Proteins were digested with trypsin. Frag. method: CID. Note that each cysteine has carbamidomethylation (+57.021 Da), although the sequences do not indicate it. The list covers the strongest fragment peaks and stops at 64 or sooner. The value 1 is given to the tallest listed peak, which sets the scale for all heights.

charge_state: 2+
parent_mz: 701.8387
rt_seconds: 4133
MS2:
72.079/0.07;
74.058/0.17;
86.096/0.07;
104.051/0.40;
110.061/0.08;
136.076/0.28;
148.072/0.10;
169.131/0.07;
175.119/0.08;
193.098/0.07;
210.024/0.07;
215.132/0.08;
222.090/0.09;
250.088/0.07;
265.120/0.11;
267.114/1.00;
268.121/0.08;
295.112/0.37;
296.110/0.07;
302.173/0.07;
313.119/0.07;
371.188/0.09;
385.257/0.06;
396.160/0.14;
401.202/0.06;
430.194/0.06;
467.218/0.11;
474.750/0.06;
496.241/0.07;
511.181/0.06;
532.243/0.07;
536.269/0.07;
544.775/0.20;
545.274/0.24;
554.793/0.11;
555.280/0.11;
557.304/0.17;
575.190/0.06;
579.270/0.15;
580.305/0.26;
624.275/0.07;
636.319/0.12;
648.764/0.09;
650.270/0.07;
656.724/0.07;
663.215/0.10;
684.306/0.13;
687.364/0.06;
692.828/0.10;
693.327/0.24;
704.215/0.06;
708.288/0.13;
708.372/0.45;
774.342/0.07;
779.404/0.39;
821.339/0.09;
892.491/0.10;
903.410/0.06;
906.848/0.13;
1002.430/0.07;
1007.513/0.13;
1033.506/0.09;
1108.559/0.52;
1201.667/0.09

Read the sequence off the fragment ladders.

From precursor m/z 701.8387 and charge 2+, the neutral mass comes to 1401.663 Da.

y series, C-terminal end first, starting from the mass of water plus a proton (19.018):
y1 175.119: +156.101 = R
y3 467.218: +292.099 = a mass that would fit E + Y
y4 580.305: +113.087 = L/I
y5 708.372: +128.067 = Q
y6 779.404: +71.032 = A
y7 892.491: +113.087 = L/I
y8 1007.513: +115.022 = D
y9 1108.559: +101.046 = T
Last y ion to whole peptide (MH+): 294.11 = a mass that would fit F + M(+15.99), or M + Y

b series, read from the N-terminus, beginning at a proton (1.007):
b2 295.112: +294.105 = a mass that would fit F + M(+15.99), or M + Y
b3 396.160: +101.048 = T
b4 511.181: +115.021 = D
b5 624.275: +113.094 = L/I

Result: [294.105 Da]TDLAQL[292.099 Da]R, incomplete where a mass is shown. Mass does not tell L from I, so L stands for either.

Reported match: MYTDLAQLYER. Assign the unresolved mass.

294.105 Da is MY, whose residues add up to 294.104.
292.099 Da is YE, whose residues add up to 292.106.
The whole peptide comes to 1401.660 Da, against 1401.663 measured.

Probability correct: 99%
Explained peaks:
- 267.114: a2
- 1108.559: y9
- 708.372: y5
- 104.051: immonium M
- 779.404: y6
- 295.112: b2
- 136.076: immonium Y
- 580.305: y4
- 693.327: prec-NH3²⁺
- 396.160: b3
- 1007.513: y8
- 636.319: y10²⁺
- 467.218: y3
- 554.793: y9²⁺
- 265.120: internal YT
- 892.491: y7
- 692.828: prec-H2O²⁺
- 175.119: y1
- 86.096: immonium L/I
- 624.275: b5
- 401.202: internal TDLA
- 511.181: b4